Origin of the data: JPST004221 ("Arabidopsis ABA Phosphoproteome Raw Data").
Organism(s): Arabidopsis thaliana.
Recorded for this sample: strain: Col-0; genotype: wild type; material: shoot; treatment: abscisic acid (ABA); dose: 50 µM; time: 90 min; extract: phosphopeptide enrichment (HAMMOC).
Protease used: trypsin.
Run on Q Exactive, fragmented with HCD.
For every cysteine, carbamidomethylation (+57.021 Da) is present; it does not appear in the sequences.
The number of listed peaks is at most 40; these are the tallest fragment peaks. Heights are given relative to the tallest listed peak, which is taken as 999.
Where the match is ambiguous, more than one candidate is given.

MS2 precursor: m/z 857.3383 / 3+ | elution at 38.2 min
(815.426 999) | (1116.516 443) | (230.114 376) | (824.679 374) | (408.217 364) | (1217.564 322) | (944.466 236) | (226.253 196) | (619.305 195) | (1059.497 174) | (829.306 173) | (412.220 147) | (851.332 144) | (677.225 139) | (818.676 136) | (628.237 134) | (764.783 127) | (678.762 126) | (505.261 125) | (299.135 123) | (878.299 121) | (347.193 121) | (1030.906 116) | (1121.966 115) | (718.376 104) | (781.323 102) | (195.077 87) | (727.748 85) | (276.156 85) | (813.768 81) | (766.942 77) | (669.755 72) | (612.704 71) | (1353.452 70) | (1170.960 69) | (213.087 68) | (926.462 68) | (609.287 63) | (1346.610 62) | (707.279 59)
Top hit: TQS[+79.9663]IDRS[+79.9663]M[+15.9949]EETGDEPVNSAAEK [confident, 99%]
Modifications: phosphorylation on S3, phosphorylation on S7 and oxidation on M8
Elemental formula: C95H158N28O49P2S
Cleavages seen: 14 of 21
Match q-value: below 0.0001
Precursor neutral mass: 2568.993 Da
Residues the ladder does not order: T1-Q2, S3-I4, D5-R6, S7-E9, S18-A19, E21-K22
Labelled peaks:
(815.426 999) y8 | (1116.516 443) y11 | (230.114 376) b2 | (824.679 374) prec-H3PO4 3+ | (408.217 364) y8 2+ | (1217.564 322) y12 | (944.466 236) y9 | (226.253 196) ? | (619.305 195) y6 | (1059.497 174) y10 | (829.306 173) b14-H3PO4 2+ | (412.220 147) b4-H3PO4 | (851.332 144) prec-H2O 3+ | (677.225 139) b10 2+ | (818.676 136) ? | (628.237 134) b10-H3PO4 2+ | (764.783 127) b13-H3PO4 2+ | (678.762 126) b11-H3PO4 2+ | (505.261 125) y5 | (299.135 123) b3-H3PO4 | (878.299 121) b14 2+ | (347.193 121) y3 | (1030.906 116) y18 2+ | (1121.966 115) y20-H3PO4 2+ | (718.376 104) y7 | (781.323 102) b6 | (195.077 87) ? | (727.748 85) b11 2+ | (276.156 85) y2 | (813.768 81) b13 2+ | (766.942 77) ? | (669.755 72) ? | (612.704 71) b9 2+ | (1353.452 70) b10 | (1170.960 69) y20 2+ | (213.087 68) b2-NH3 | (926.462 68) y9-H2O | (609.287 63) y12 2+ | (1346.610 62) y13 | (707.279 59) b12-H3PO4 2+